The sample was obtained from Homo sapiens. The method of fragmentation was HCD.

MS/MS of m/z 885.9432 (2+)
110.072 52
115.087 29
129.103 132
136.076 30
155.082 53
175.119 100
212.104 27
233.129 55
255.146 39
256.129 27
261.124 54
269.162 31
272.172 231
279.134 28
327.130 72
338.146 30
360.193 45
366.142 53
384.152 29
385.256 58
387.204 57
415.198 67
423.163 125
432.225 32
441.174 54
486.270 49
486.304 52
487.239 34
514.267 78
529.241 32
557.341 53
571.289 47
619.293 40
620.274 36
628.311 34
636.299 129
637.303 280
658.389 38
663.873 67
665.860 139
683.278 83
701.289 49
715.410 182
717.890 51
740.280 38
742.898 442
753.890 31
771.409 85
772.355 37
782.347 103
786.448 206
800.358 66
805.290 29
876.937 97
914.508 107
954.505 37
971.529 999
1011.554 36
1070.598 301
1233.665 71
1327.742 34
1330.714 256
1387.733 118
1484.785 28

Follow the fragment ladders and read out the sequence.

The precursor appears at m/z 885.9432 with charge 2+; its neutral mass is 1769.872 Da.

The y ladder begins at 19.018 (water plus a proton) and is read from the C-terminus:
y1 175.119: +156.101 = R
y2 272.172: +97.053 = P
y3 385.256: +113.084 = L/I
y4 486.304: +101.048 = T
y5 557.341: +71.037 = A
y6 658.389: +101.048 = T
y7 715.410: +57.021 = G
y8 786.448: +71.038 = A
y9 914.508: +128.060 = Q
y10 971.529: +57.021 = G
y11 1070.598: +99.069 = V
y12 1233.665: +163.067 = Y
y13 1330.714: +97.049 = P
y14 1387.733: +57.019 = G
y15 1484.785: +97.052 = P
How far from the last y ion to MH+? 286.09 = residues not identified by this step

b ladder from the N-terminus, baseline proton = 1.007:
b ion 384.152: +383.145 = residues not identified by this step
b ion 441.174: +57.022 = G
b ion 701.289: +260.115 = a gap that may be L/I + M(+15.99), or P + Y (this step gives no order)
b ion 800.358: +99.069 = V

Result: [gap 286.09]PGPYVGQAGTATLPR, incomplete where a mass is shown. I and L are not distinguished.

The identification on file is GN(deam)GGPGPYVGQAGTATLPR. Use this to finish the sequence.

- GN(deam)GG: calculated 286.091, observed 286.09
The whole peptide comes to 1769.870 Da, against 1769.872 measured.

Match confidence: 99%
Fragment assignments: 971.529 y10, 742.898 y15 2+, 1070.598 y11, 1330.714 y13, 272.172 y2, 786.448 y8, 715.410 y7, 665.860 y13 2+, 423.163 b6-H2O, 1387.733 y14, 914.508 y9, 782.347 b9-H2O, 175.119 y1, 876.937 precursor-H2O 2+, 771.409 y16 2+, 683.278 b8-H2O, 514.267 internal-PGPYV, 327.130 internal-N(deam)GGP, 1233.665 y12, 415.198 internal-PGPY, 800.358 b9, 385.256 y3, 233.129 internal-PY-CO, 441.174 b6, 261.124 internal-PY, 155.082 internal-GP, 366.142 b5-H2O, 557.341 y5, 486.304 y4, 701.289 b8, 486.270 y10 2+, 571.289 internal-PGPYVG, 360.193 internal-PYV, 255.146 y2-NH3, 658.389 y6, 954.505 y10-NH3, 136.076 imm Y, 384.152 b5, 1484.785 y15, 212.104 internal-GGP